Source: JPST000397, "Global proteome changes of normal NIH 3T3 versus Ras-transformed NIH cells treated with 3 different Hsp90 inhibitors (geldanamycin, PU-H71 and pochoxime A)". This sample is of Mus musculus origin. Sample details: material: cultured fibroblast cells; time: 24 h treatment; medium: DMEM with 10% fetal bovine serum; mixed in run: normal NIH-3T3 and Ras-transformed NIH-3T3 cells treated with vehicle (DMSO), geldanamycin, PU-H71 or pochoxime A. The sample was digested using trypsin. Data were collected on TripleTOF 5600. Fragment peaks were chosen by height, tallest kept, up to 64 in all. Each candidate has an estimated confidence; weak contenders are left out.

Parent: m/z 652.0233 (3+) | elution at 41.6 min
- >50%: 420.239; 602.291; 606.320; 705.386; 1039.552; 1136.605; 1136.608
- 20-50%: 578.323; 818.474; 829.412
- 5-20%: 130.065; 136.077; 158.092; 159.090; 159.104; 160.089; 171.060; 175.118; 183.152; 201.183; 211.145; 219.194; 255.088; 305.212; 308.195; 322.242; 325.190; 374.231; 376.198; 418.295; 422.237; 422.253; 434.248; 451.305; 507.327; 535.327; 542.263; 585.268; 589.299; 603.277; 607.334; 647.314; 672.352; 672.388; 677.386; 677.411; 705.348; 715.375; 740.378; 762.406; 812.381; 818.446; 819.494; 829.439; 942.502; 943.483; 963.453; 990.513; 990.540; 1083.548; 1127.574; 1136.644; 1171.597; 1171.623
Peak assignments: 175.12: y(1) +R | 376.20: y(3) +NS | 602.29: y(5) +PE | 715.38: y(6) +L | 829.41: y(7) +N | 942.50: y(8) +I | 1039.55: y(9) +P | 1136.61: y(10) +P | 420.24: b(1) +(+304.21)-D | 606.32: b(2) +W | 705.39: b(3) +V | 818.47: b(4) +I | 158.09: y(1)-NH3 | 585.27: y(5)-NH3 | 812.38: y(7)-NH3 | 578.32: a(2) | 677.39: a(3) | 211.15: internal IP | 308.20: internal IPP | 325.19: internal PIN | 422.24: internal PPIN | 535.33: internal PPINL | 159.09: imm. W | 305.21: intact tag
Proposed sequence: (+304.21)-DWVIPPINLPENSR
Probability correct: 0.99
PTMs: an iTRAQ 8-plex tag on the N-terminus
Chemical formula: C82[13C]7H140N23[15N]O25
Calculated mass: 1953.0627 Da
Intensity explained: 67%
Bonds covered: 11 of 13
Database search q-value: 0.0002
Protein's organism: Mus musculus
Observed mass: 1953.048 Da